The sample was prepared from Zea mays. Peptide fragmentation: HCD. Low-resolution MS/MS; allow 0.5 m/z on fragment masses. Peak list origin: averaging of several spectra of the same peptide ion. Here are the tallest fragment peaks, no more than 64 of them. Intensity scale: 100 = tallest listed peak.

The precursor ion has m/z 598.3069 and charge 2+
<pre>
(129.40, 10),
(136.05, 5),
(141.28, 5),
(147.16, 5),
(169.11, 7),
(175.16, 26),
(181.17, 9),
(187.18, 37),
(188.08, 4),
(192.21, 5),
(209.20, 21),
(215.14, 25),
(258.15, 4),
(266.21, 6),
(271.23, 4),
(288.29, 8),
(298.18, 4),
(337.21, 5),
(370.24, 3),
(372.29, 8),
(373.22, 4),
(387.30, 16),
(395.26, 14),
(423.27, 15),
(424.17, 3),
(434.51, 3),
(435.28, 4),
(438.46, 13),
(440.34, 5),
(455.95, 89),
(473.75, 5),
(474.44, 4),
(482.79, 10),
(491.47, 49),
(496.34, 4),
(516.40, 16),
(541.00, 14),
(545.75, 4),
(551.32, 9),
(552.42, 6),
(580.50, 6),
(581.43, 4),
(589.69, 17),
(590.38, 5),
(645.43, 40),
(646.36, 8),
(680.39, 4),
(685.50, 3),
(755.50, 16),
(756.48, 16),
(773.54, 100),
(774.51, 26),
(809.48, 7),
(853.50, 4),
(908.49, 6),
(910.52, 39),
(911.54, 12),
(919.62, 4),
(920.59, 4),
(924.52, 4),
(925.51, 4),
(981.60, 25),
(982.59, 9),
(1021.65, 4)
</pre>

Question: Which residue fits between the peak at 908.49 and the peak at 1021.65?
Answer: Gap 113.16: leucine or isoleucine (L/I), residue mass 113.08.

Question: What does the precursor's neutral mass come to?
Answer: The value is 1194.599 Da, the product of (m/z − 1.00728) and 2.

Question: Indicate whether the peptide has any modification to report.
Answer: No modifications to list.

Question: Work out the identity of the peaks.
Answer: y1 (175.16), a2 (187.18), b2 (215.14), a3 (258.15), y2-NH3 (271.23), y2 (288.29), y3-NH3 (370.24), y3 (387.30), a4 (395.26), b4 (423.27), b4 M+1 (424.17), y7++ (455.95), y8++ (491.47), y4 (516.40), y9++ (541.00), b5 (551.32), p-H2O++ (589.69), y5 (645.43), y5 M+1 (646.36), b6 (680.39), y6-H2O (755.50), y6 (773.54), y6 M+1 (774.51), b7 (809.48), b8 (908.49), y7 (910.52), y7 M+1 (911.54), y8 (981.60), y8 M+1 (982.59), b9 (1021.65)

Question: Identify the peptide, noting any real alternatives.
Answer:
* DVAHQEEVIR (prob. 99%)

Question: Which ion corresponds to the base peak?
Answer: m/z 773.54 is labelled y6, which refers to the last 6 residues (QEEVIR), charge 1+.

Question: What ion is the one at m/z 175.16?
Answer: The ion observed at m/z 175.16 is y1. It represents the last residue (R), charge 1+.

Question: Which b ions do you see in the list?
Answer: b2, b4, b5, b6, b7, b8 and b9.